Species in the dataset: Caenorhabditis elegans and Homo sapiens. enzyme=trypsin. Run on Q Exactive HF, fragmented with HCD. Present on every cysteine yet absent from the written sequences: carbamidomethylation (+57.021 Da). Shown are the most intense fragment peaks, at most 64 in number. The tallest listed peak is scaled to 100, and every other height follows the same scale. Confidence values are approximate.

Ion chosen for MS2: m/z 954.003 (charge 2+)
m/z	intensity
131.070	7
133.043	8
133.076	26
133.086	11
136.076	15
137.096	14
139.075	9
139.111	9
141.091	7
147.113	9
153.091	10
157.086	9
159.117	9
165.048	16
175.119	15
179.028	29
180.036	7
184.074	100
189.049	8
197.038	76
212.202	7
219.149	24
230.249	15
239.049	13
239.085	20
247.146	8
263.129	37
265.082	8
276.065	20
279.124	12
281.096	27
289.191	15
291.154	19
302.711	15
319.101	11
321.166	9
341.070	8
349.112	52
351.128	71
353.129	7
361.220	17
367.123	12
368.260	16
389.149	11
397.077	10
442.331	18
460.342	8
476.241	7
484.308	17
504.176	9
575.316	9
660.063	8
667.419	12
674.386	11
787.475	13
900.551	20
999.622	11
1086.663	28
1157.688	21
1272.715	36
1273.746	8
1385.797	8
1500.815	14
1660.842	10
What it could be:
- FVCDLDASVLLVVDSVR, probability 0.99
Calculated monoisotopic mass: 1905.9870 Da | Intensity explained: 25% | Source protein: PERMeable eggshell (perm-4, O44144) | Taxon: Caenorhabditis elegans | Measured neutral mass: 1905.991 Da
Assigned peaks:
175.119  y1+
361.220  y3+
476.241  y4+
575.316  y5+
674.386  y6+
787.475  y7+
900.551  y8+
999.622  y9+
1086.663  y10+
1157.688  y11+
1272.715  y12+
1385.797  y13+
1500.815  y14+
1660.842  y15+
247.146  b2+
219.149  a2+
389.149  internal CDL
504.176  internal CDLD
133.043  immonium C(cam)